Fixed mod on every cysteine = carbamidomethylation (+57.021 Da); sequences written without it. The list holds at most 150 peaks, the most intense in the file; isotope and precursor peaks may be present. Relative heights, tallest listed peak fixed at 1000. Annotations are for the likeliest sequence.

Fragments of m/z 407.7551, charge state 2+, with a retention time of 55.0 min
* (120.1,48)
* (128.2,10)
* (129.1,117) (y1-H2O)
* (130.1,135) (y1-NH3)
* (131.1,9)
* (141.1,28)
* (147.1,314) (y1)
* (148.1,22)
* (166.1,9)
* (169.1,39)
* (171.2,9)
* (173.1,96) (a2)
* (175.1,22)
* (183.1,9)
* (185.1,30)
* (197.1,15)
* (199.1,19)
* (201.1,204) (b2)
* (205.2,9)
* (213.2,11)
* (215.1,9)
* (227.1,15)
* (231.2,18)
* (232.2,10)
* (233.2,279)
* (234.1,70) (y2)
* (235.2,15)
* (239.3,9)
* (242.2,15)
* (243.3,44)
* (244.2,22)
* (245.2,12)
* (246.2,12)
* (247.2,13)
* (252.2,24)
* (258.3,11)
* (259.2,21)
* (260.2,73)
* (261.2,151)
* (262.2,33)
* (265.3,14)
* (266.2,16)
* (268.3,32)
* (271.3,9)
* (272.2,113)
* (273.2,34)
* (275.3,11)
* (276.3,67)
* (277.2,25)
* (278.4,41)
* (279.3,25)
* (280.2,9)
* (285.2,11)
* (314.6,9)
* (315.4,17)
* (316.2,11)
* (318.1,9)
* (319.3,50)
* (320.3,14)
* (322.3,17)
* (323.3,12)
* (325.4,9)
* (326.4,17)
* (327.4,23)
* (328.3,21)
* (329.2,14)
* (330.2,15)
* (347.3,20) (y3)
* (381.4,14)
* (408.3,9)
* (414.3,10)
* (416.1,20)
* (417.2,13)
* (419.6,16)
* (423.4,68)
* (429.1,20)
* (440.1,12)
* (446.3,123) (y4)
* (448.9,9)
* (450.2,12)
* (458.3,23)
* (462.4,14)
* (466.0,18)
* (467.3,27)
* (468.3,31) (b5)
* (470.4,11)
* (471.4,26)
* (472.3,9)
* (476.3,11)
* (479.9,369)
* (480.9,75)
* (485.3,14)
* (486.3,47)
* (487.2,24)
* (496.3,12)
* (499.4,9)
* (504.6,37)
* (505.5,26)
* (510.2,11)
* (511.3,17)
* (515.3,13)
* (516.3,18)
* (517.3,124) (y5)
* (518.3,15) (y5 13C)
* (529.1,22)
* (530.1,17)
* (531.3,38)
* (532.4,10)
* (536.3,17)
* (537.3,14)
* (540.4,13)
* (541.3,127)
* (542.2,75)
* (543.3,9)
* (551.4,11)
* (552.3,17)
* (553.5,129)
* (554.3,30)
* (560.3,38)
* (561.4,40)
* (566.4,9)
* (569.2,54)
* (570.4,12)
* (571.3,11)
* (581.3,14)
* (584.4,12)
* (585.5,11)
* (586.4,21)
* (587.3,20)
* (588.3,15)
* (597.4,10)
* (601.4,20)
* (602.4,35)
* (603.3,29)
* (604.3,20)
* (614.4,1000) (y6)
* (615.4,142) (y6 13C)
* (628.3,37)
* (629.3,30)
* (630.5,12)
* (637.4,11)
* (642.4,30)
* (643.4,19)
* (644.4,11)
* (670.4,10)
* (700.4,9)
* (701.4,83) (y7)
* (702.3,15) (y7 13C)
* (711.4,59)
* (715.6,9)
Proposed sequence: ISPAVLSK (99%)
Chemical formula: C37H67N9O11
Precursor mass error: -0.4 ppm
Intensity explained: 39%
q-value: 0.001
Stretches of unproven order: none

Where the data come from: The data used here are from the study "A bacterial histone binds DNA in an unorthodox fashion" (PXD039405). Experimental condition: organism: Bdellovibrio bacteriovorus; material: cells; extract: sucrose gradient top fraction (soluble cytosolic proteins); method: LTQ Orbitrap Velos, CID, 120 min stepped gradient. The peptides come from proteins digested with trypsin. The fragments were produced by CID. Fragment masses are of low resolution, good to about 0.5 m/z.